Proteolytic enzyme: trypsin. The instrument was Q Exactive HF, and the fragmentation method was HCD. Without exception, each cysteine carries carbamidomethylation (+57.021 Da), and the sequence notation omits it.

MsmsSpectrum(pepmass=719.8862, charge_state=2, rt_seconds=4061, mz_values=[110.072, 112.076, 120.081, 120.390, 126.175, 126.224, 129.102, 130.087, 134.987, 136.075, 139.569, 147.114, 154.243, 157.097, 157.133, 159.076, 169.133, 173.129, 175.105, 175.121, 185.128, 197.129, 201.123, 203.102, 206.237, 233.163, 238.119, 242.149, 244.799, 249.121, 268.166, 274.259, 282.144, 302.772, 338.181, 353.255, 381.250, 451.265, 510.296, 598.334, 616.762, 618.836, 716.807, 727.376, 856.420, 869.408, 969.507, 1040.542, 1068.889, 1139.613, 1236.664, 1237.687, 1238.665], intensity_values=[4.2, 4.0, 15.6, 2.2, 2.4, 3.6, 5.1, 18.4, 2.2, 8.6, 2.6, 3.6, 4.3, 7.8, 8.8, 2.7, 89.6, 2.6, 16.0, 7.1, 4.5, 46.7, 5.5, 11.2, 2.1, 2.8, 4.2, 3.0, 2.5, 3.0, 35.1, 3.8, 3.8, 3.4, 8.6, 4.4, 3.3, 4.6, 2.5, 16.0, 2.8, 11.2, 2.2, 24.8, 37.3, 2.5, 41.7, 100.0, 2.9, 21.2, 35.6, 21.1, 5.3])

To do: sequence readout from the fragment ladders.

For the precursor at m/z 719.8862 in charge state 2+, the neutral mass is 1437.758 Da.

y series, C-terminal residue first, counted from water plus a proton (19.018):
y1 175.121: +156.103 = R
y2 338.181: +163.060 = Y
y3 451.265: +113.084 = L/I
y4 598.334: +147.069 = F
y5 727.376: +129.042 = E
y6 856.420: +129.044 = E
y7 969.507: +113.087 = L/I
y8 1040.542: +71.035 = A
y9 1139.613: +99.071 = V
y10 1236.664: +97.051 = P
Going from the last y ion to the whole peptide (MH+): 202.10 = a gap consistent with T + T

Sequence with mass gaps: [202.10 Da]PVALEEFLYR. L is written for L/I.

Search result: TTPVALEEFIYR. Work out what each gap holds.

The gap of 202.10 is TT, calculated 202.095.
The peptide's calculated mass is 1437.750 Da.

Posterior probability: 0.99
Ions assigned:
y(8): 1040.542
int(PV-CO): 169.133
int(PV): 197.129
y(7): 969.507
y(6): 856.420
y(10): 1236.664
int(PVA): 268.166
y(5): 727.376
y(9): 1139.613
y(4): 598.334
a(2): 175.105
imm(F): 120.081
y(10) 2+: 618.836
b(2): 203.102
int(AL-CO): 157.133
imm(Y): 136.075
y(2): 338.181
y(1): 175.121
y(3): 451.265
int(AL): 185.128
b(3)-H2O: 282.144
int(PVAL): 381.250
int(PVALE): 510.296